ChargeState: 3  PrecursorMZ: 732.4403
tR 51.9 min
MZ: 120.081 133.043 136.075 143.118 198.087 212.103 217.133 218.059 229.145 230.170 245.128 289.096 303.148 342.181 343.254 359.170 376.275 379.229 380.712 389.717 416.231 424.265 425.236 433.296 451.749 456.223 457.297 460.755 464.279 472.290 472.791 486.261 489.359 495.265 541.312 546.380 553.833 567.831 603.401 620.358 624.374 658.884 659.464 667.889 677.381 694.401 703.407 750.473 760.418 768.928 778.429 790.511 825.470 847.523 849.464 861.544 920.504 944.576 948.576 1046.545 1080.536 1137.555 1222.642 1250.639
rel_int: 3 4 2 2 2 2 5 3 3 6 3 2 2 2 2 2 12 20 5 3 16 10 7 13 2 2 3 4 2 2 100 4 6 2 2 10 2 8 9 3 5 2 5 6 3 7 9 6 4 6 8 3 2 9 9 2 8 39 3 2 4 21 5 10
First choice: [TMT6plex]-K[TMT6plex]YSPAEISAMILGK[TMT6plex]
Posterior probability: 99%
Modifications: a TMT 6/10/11-plex tag on the N-terminus, a TMT 6/10/11-plex tag on K1 and a TMT 6/10/11-plex tag on K14
Calculated monoisotopic mass: 2194.3004 Da
Error: -0.6 ppm
Measured neutral mass: 2194.299 Da
Order not fixed by the main ion series: K1-E6
Peaks accounted for: y1 = 376.28; y2 = 433.30; y3 = 546.38; y4 = 659.46; y5 = 790.51; y6 = 861.54; y7 = 948.58; b6++ = 567.83; b7++ = 624.37; b8++ = 667.89; b9++ = 703.41; b10++ = 768.93; b11++ = 825.47; b8-H2O++ = 658.88; b9-H2O++ = 694.40; b10-NH3++ = 760.42; imm(Y) = 136.08; intact tag = 230.17
Looks chimeric with: [TMT6plex]-LNYGTAAC[Carbamidomethyl]GIPPFNLK[TMT6plex], 3+, precursor 732.08. Ions: b2 = 457.30; y2 = 489.36; y3 = 603.40; b3 = 620.36; b4 = 677.38; y4 = 750.47; b5 = 778.43; y5 = 847.52; b6 = 849.46; b7 = 920.50; y6 = 944.58; b8 = 1080.54; b9 = 1137.56; b10 = 1250.64

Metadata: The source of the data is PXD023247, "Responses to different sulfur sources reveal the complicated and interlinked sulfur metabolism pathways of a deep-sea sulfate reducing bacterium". Organism(s): Oceanidesulfovibrio marinus. Experimental condition: run type: fraction series; strain: CS1; material: cells. enzyme=trypsin. Recorded with HCD fragmentation (instrument: Q Exactive Plus).